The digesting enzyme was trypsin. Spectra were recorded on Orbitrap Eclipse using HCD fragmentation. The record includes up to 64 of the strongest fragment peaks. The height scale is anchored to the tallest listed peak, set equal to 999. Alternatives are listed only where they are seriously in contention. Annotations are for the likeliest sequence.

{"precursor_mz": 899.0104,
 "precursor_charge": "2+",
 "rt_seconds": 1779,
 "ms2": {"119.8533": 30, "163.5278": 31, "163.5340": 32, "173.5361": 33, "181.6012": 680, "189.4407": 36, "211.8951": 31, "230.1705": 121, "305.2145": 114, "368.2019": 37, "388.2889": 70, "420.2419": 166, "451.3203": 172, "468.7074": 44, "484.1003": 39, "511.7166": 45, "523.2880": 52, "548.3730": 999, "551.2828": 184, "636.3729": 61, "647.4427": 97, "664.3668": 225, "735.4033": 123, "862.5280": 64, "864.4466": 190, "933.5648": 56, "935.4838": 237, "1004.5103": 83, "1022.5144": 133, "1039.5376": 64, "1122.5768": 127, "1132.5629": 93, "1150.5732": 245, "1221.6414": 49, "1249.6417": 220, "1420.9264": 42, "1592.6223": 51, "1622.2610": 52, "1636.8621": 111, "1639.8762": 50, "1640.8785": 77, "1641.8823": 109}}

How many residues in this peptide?
Residues: 11.

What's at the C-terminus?
K (lysine).

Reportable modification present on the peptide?
Yes. On the peptide: a TMTpro tag on the N-terminus and a TMTpro tag on K11.

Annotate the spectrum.
y1 +K[TMTpro] (451.3203), y2 +P (548.3730), y3 +V (647.4427), y5 +SQ (862.5280), y6 +A (933.5648), b1 +[TMTpro]-D (420.2419), b2 +M (551.2828), b3 +I (664.3668), b4 +A (735.4033), b5 +E (864.4466), b6 +A (935.4838), b7 +S (1022.5144), b8 +Q (1150.5732), b9 +V (1249.6417), b7-H2O (1004.5103), b8-H2O (1132.5629), a2 (523.2880), a3 (636.3729), a8 (1122.5768), a9 (1221.6414), whole tag (305.2145)

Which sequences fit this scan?
[TMTpro]-DMIAEASQVPK[TMTpro] (confidence 0.99)

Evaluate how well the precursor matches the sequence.
Since the calculated m/z is 899.0072, the error works out to +3.5 ppm.

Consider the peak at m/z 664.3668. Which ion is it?
Ion b3 is the peak at m/z 664.3668: the first 3 residues (DMI), charge 1+.